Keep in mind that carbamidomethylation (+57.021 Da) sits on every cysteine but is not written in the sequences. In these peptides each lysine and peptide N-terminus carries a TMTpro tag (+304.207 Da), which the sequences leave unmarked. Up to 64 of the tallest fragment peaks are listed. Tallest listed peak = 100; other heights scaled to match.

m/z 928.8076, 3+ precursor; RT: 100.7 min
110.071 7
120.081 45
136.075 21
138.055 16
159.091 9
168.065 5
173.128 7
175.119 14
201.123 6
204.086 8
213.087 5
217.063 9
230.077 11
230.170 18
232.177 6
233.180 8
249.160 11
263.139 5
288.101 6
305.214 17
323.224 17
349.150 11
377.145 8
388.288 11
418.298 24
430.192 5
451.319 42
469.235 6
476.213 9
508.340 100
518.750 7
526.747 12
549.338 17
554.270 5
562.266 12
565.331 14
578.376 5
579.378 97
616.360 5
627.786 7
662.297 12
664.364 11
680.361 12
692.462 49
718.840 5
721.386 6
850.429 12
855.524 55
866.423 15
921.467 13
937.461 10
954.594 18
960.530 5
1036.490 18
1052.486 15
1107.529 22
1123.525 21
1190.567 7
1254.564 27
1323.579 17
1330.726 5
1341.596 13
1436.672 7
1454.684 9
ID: IM[+15.9949]N[+0.9840]GEADAMSLDGGFVYIAGK
P(correct): 60%
Lower-ranked matches: IMN[+0.9840]GEADAM[+15.9949]SLDGGFVYIAGK (35%)
The doubt is over which residue is modified.
From protein: Serotransferrin (TF, P02787)
Location: 400-420
Species: Homo sapiens
Neutral mass: 2783.401 Da
Peak assignments for the first candidate:
| m/z | ion |
|---|---|
| 120.081 | immonium F |
| 136.075 | immonium Y |
| 173.128 | internal SL-CO |
| 201.123 | internal SL |
| 230.077 | internal DGG |
| 263.139 | internal VY |
| 305.214 | intact tag |
| 377.145 | internal DGGF |
| 418.298 | b1 |
| 451.319 | y1 |
| 508.340 | y2 |
| 565.331 | b2 |
| 579.378 | y3 |
| 616.360 | b3-CH4SO |
| 680.361 | b3 |
| 692.462 | y4 |
| 855.524 | y5 |
| 866.423 | b5 |
| 937.461 | b6 |
| 954.594 | y6 |
| 1052.486 | b7 |
| 1123.525 | b8 |
| 1190.567 | b9-CH4SO |
| 1254.564 | b9 |
| 1323.579 | b10-H2O |
| 1330.726 | y10 |
| 1341.596 | b10 |
| 1436.672 | b11-H2O |
| 1454.684 | b11 |

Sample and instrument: The analysed material came from Homo sapiens. The protease used was trypsin. Instrument = Orbitrap Exploris 480; fragmentation = HCD.